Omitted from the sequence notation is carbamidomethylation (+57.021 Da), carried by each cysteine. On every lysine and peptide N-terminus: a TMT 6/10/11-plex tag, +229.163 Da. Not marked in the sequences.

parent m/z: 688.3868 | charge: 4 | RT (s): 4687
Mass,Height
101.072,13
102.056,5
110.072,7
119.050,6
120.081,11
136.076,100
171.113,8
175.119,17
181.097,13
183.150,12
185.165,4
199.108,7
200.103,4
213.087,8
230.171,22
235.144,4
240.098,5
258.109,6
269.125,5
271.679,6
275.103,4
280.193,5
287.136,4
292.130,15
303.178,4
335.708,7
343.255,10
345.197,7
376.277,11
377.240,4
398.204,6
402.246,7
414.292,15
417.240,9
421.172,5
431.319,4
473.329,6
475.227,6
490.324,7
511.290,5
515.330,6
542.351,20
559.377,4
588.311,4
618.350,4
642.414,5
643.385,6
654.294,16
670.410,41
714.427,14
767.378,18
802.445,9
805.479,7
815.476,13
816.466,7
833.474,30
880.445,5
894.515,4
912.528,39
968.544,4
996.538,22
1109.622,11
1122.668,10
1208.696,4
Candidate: LAQQYYLVYQEPIPTAQLVQR
Assignment confidence: almost certain
PTMs: only the fixed ones | Elemental formula: C125[13C]4H201N30[15N]O35 | Calculated mass: 2749.5006 Da | Bond coverage: 17 of 20 | Organism: Mus musculus | Order not shown by the fragments: Y9-E11, P12-I13
Annotation:
| m/z | ion |
|---|---|
| 175.12 | y1 |
| 303.18 | y2 |
| 402.25 | y3 |
| 515.33 | y4 |
| 643.39 | y5 |
| 714.43 | y6 |
| 815.48 | y7 |
| 912.53 | y8 |
| 1122.67 | y10 |
| 343.26 | b1 |
| 414.29 | b2 |
| 542.35 | b3 |
| 670.41 | b4 |
| 833.47 | b5 |
| 996.54 | b6 |
| 1109.62 | b7 |
| 1208.70 | b8 |
| 894.52 | y8-18 |
| 642.41 | a4 |
| 805.48 | a5 |
| 968.54 | a6 |
| 171.11 | PT-28 internal |
| 181.10 | PT-18 internal |
| 199.11 | PT internal |
| 200.10 | AQ internal |
| 240.10 | QE-18 internal |
| 258.11 | QE internal |
| 292.13 | QY internal |
| 398.20 | PTAQ internal |
| 421.17 | YQE internal |
| 511.29 | PTAQL internal |
| 101.07 | imm(Q) |
| 102.06 | imm(E) |
| 136.08 | imm(Y) |
| 230.17 | intact tag |

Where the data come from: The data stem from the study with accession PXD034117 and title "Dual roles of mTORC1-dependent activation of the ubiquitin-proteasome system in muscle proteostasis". The sample was sourced from Mus musculus. Sample conditions: material: skeletal muscle. Proteins were subjected to digestion with trypsin. Instrument = Q Exactive HF.